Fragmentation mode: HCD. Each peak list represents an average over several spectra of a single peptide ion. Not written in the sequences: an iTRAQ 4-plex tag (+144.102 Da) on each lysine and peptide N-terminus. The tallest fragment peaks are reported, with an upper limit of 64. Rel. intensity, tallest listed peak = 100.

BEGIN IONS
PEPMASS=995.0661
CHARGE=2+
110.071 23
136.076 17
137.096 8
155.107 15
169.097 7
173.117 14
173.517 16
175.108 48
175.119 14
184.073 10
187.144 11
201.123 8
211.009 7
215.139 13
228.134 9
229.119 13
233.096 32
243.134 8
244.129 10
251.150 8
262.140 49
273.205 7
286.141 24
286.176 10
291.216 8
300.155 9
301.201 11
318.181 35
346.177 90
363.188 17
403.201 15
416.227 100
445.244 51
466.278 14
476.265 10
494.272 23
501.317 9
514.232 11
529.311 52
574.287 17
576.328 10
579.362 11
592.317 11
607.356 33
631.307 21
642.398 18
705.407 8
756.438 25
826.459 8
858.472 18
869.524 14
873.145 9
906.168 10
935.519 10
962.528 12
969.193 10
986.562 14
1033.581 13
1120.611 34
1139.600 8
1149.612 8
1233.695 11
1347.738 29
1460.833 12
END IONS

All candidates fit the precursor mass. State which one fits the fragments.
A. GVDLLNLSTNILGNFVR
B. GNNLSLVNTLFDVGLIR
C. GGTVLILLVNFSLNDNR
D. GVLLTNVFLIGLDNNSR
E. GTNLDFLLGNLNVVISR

A.

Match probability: 0.99
Fragment matches:
- b3, 416.227
- b4, 529.311
- y10, 1120.611
- y12, 1347.738
- b6, 756.438
- b5, 642.398
- prec-NH3^2, 986.562
- y1, 175.119
- b7, 869.524
- y9, 1033.581
- y13, 1460.833
- y5, 592.317
- y11, 1233.695
- b2, 301.201
- a4, 501.317
- y6, 705.407
- a2, 273.205